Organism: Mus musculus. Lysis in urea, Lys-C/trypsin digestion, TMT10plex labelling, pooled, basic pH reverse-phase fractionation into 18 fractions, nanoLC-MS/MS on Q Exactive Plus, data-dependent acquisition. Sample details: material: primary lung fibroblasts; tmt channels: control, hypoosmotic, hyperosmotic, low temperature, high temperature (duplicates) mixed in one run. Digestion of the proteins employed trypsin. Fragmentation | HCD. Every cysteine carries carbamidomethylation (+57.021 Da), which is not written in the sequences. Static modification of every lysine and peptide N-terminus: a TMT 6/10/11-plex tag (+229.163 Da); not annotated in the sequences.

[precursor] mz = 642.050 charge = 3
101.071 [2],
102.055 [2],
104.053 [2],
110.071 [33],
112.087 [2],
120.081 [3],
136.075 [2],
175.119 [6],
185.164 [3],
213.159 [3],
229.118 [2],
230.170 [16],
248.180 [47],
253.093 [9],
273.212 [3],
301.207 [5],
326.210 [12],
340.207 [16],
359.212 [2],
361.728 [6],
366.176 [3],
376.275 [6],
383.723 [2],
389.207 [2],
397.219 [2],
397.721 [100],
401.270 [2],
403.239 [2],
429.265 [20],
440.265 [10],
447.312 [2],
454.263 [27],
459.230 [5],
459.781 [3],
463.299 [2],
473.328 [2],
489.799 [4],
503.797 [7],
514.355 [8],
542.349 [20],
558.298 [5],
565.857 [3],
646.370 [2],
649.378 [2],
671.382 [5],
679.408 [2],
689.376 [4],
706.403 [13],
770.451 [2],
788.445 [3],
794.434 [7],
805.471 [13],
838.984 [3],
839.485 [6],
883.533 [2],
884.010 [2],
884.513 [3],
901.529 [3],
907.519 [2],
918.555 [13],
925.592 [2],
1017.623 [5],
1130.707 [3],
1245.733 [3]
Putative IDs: {"MAKEVEVRM(+15.99)K": "strong, 90%"}
Theoretical neutral mass: 1923.1254 Da
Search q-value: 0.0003
Protein: Olfactory receptor 214 (Or6d14, Q8VG27)
Peak assignments:
- y1, 376.275
- y3, 679.408
- y3++, 340.207
- y5, 907.519
- y5++, 454.263
- y6++, 503.797
- b4, 918.555
- b4++, 459.781
- b5, 1017.623
- b7, 1245.733
- b4-NH3, 901.529
- imm E, 102.055
- imm M, 104.053
- imm R-NH3, 112.087
- cleaved tag, 230.170